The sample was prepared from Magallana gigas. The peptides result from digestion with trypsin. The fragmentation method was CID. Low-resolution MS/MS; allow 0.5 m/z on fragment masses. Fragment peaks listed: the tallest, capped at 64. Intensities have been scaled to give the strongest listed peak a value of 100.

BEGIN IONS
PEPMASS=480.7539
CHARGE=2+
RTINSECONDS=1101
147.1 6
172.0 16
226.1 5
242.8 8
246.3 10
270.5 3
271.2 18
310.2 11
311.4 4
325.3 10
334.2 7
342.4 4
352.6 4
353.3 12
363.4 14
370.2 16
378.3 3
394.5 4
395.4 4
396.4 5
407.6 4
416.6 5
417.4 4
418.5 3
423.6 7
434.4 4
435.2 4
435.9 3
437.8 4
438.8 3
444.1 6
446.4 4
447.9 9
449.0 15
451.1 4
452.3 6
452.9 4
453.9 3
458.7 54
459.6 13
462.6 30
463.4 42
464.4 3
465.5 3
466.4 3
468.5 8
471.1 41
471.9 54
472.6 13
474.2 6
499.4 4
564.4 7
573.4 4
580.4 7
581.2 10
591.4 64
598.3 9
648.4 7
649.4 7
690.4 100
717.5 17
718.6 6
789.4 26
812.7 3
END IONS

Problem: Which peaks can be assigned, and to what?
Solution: y1 +K at 147.1; y3 +SE at 363.4; y5 +EV at 591.4; y6 +V at 690.4; y7 +V at 789.4; b2 +GN at 172.0; b3 +V at 271.2; b4 +V at 370.2; b5 +E at 499.4; b6 +V at 598.3; y5-H2O at 573.4; b4-NH3 at 353.3; b6-H2O at 580.4; b6-NH3 at 581.2; p-H2O++ at 471.9

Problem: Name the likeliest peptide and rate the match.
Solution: GNVVEVSEK (prob. 0.99)

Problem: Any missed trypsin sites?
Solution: The peptide contains none.